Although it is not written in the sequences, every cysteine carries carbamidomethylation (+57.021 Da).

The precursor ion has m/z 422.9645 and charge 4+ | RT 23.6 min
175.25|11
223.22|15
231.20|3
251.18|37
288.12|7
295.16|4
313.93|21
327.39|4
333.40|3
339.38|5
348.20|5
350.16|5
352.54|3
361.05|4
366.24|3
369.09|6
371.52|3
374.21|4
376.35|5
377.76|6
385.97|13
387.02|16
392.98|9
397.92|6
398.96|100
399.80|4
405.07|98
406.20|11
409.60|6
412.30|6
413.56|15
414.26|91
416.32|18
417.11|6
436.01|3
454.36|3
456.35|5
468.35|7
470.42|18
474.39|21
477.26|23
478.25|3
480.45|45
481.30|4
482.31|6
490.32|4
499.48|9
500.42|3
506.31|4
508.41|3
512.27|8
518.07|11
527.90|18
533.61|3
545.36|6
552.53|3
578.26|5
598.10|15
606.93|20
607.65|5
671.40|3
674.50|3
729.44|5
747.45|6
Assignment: HIPEGTDKHEEQIR - 99%
PTMs: none | Molecular formula: C71H113N23O25 | Calculated mass: 1687.8278 Da | Share of listed intensity explained: 44% | Bond coverage: 9 of 13 | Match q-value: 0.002 | Organism: Saccharomyces cerevisiae | Stretches of unproven order: K8-E10, Q12-R14
Explained peaks: 405.07: y10+++, 480.45: y12+++, 251.18: b2, 477.26: b4, 313.93: y7+++, 606.93: y10++, 470.42: y7++, 527.90: y8++, 416.32: y3, 223.22: a2, 385.97: y9+++, 518.07: y13+++, 499.48: b9-H2O++, 545.36: y4, 348.20: b3, 671.40: y11++, 478.25: b4 iso1

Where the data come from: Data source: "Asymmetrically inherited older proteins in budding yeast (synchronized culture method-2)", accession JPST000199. Sample source (organism): Saccharomyces cerevisiae. Recorded for this sample: run type: fraction series; material: daughter cells; time: one synchronized cell cycle from virgin G1 cells; fraction: 7. Digested with trypsin. Tandem mass spectra were obtained on LTQ Orbitrap. The fragment scans are low resolution (about ±0.5 m/z).